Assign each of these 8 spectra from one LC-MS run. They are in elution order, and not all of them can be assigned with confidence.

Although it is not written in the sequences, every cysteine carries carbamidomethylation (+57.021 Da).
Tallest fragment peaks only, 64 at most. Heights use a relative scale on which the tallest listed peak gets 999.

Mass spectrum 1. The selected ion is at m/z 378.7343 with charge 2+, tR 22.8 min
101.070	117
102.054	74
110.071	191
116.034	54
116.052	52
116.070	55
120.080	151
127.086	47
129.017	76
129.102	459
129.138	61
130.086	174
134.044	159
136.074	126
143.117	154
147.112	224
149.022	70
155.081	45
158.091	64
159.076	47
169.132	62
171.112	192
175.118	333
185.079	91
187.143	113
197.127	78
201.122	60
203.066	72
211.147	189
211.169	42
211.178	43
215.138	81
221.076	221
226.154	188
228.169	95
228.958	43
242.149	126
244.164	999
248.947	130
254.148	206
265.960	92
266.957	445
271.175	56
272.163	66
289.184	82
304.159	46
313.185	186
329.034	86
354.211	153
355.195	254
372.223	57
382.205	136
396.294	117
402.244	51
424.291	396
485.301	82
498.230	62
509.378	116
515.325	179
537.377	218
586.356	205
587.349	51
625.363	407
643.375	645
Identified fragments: 244.164 -> y(2)+, 643.375 -> y(6)+, 129.102 -> y(1)-H2O+, 625.363 -> y(6)-H2O+, 355.195 -> y(3)-NH3+, 147.112 -> y(1)+, 254.148 -> b(3)-H2O+, 586.356 -> y(5)+, 171.112 -> b(2)+, 226.154 -> y(2)-H2O+, 313.185 -> y(6)-H2O++, 130.086 -> y(1)-NH3+, 143.117 -> a(2)+, 354.211 -> y(3)-H2O+, 101.070 -> imm. Q, 485.301 -> y(4)+, 272.163 -> b(3)+, 372.223 -> y(3)+
Interpretation: LGTLQPK
ID confidence: 95%
Alternative assignments: none close
Modified residues: none
Monoisotopic mass: 755.4541 Da
Intensity explained: 48%
Bonds covered: 6 of 6
Precursor neutral mass: 755.454 Da
Residues the ladder does not order: none

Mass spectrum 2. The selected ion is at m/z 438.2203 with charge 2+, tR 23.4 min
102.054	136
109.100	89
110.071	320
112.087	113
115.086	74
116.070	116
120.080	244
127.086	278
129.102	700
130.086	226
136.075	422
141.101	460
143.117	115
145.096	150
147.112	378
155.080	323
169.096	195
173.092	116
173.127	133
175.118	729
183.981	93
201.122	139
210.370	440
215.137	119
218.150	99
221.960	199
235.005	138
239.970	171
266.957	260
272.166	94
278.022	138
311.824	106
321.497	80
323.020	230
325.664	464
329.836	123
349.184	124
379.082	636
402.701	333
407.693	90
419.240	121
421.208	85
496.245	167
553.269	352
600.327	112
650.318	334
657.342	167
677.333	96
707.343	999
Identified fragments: 707.343 -> y(7)+, 175.118 -> y(1)+, 325.664 -> y(6)++, 141.101 -> a(2)+, 553.269 -> y(5)+, 650.318 -> y(6)+, 402.701 -> y(8)++, 120.080 -> imm. F, 169.096 -> b(2)+, 496.245 -> y(4)+, 349.184 -> y(3)+, 112.087 -> imm. R-NH3
Interpretation: APGPGFSSR
ID confidence: 95%
Alternative assignments: none close
Modified residues: none
Monoisotopic mass: 874.4297 Da
Intensity explained: 38%
Bonds covered: 7 of 8
Precursor neutral mass: 874.426 Da
Residues the ladder does not order: none

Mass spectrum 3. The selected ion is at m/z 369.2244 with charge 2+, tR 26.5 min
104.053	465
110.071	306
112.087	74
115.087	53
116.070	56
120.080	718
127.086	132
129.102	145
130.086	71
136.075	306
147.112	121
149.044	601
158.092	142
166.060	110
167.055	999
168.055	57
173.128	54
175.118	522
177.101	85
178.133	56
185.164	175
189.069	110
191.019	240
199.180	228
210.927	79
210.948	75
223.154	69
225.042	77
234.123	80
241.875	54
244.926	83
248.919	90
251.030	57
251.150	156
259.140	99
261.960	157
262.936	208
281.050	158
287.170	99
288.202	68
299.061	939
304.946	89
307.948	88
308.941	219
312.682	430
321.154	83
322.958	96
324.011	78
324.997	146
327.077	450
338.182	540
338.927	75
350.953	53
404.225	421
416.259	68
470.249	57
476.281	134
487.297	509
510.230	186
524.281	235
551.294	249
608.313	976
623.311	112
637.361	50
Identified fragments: no assignments
Interpretation: no reliable match
Precursor neutral mass: 736.434 Da

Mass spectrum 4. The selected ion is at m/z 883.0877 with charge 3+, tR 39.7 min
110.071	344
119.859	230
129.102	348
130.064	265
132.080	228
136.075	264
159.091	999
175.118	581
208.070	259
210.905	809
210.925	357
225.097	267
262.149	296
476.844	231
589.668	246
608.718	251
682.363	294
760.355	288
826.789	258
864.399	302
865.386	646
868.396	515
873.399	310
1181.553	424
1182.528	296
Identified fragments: no assignments
Interpretation: no peptide assigned
Precursor neutral mass: 2646.241 Da

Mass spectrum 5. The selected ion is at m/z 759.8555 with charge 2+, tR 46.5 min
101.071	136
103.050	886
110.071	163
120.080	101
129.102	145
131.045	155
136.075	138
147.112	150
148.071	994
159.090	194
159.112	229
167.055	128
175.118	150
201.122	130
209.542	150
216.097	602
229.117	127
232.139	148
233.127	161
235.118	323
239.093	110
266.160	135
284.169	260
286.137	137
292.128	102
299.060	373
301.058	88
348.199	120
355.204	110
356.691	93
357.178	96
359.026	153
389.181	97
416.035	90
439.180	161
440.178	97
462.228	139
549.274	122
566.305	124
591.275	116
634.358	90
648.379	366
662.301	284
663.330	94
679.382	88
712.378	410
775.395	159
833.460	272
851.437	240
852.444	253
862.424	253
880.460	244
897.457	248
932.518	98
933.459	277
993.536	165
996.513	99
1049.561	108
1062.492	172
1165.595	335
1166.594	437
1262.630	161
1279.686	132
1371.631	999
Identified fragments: no assignments
Interpretation: no reliable match
Precursor neutral mass: 1517.696 Da

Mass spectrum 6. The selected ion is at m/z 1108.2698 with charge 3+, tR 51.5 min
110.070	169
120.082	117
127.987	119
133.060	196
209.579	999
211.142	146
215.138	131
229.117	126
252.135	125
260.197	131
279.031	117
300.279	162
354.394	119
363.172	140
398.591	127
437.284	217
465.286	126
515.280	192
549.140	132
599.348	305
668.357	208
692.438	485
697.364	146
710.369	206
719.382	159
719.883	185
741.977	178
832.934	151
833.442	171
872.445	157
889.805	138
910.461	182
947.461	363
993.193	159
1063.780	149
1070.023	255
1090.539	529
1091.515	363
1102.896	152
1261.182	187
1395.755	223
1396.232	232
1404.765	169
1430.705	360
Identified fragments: no assignments
Interpretation: no reliable match
Precursor neutral mass: 3321.788 Da

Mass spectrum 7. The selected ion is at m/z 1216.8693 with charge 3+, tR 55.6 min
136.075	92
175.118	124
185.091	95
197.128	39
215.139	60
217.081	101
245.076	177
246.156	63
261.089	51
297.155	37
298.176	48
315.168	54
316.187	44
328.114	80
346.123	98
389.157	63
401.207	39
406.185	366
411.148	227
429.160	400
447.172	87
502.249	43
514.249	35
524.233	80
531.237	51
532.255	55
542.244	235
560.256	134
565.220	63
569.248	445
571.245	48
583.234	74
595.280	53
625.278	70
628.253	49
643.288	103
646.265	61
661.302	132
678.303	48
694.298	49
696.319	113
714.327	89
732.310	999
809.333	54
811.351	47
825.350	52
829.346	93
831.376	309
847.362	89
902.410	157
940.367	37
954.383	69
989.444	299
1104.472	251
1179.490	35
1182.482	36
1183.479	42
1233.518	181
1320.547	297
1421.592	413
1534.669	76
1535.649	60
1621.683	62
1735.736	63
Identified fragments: no assignments
Interpretation: none found
Precursor neutral mass: 3647.586 Da

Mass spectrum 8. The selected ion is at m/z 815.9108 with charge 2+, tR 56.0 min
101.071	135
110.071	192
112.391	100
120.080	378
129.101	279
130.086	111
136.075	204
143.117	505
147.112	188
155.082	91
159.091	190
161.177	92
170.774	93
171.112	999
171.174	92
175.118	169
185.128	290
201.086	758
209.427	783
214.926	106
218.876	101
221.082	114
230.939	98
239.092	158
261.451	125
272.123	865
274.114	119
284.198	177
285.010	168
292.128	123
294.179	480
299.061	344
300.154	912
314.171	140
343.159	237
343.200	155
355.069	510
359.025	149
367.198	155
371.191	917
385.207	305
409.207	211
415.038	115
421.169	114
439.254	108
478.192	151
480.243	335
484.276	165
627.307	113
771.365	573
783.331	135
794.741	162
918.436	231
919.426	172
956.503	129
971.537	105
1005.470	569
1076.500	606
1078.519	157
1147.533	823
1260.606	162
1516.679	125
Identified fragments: no assignments
Interpretation: no reliable match
Precursor neutral mass: 1629.807 Da

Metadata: Proteins were digested with trypsin. Measurements were performed with Q Exactive HF-X as the instrument.